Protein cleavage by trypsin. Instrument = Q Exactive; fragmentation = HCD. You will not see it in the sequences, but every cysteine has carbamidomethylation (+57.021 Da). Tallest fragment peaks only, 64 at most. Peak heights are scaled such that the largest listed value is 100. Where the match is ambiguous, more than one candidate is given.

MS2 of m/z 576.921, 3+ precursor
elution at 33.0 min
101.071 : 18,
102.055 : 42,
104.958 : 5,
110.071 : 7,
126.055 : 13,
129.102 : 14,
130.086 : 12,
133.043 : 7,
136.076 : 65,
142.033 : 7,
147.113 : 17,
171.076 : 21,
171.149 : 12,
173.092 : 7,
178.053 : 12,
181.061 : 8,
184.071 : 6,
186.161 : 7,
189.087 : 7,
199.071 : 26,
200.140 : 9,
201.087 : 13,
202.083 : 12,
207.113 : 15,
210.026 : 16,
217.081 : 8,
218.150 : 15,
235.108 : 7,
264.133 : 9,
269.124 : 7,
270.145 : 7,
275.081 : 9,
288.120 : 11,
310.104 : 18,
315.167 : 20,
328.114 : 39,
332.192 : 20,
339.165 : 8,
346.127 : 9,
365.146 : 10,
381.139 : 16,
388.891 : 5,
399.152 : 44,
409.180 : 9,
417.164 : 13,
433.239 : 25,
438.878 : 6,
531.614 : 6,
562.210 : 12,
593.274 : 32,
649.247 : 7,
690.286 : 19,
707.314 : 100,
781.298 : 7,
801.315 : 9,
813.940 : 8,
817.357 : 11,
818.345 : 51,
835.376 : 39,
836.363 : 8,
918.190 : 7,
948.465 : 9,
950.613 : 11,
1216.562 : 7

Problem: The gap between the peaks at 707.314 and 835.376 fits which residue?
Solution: Peak-to-peak difference 128.062; matches glutamine (Q), residue mass 128.059.

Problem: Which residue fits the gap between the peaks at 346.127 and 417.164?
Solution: Observed difference: 71.037. Matching residue: alanine (A). Residue mass: 71.037.

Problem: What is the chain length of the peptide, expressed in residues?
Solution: 15 residues in total.

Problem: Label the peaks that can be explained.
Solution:
147.11	y1 +K
218.15	y2 +A
332.19	y3 +N
433.24	y4 +T
593.27	y5 +C
707.31	y6 +N
835.38	y7 +Q
948.47	y8 +L
217.08	b2 +ES
346.13	b3 +E
417.16	b4 +A
781.30	b7 +YSN
129.10	y1-H2O
130.09	y1-NH3
200.14	y2-H2O
315.17	y3-NH3
690.29	y6-NH3
817.36	y7-H2O
818.35	y7-NH3
409.18	y7-H2O(2+)
199.07	b2-H2O
328.11	b3-H2O
399.15	b4-H2O
562.21	b5-H2O
649.25	b6-H2O
102.06	a1
189.09	a2
173.09	int(EA-CO)
184.07	int(SN-H2O)
201.09	int(EA)
202.08	int(SN)
207.11	int(AY-CO)
235.11	int(AY)
275.08	int(NC)
288.12	int(SEA)
365.15	int(YSN)
101.07	immonium Q
133.04	immonium C(cam)
136.08	immonium Y

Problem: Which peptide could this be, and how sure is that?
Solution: ESEAYSNLQNCTNAK
Probability correct: 99%
Not ruled out: nothing close

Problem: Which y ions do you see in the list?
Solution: y1, y2, y3, y4, y5, y6, y7 and y8.

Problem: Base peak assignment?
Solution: You are looking at y6 at m/z 707.314, which corresponds to the last 6 residues (NCTNAK), charge 1+.

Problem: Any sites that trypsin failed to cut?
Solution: None present.

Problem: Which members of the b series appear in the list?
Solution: b2, b3, b4 and b7.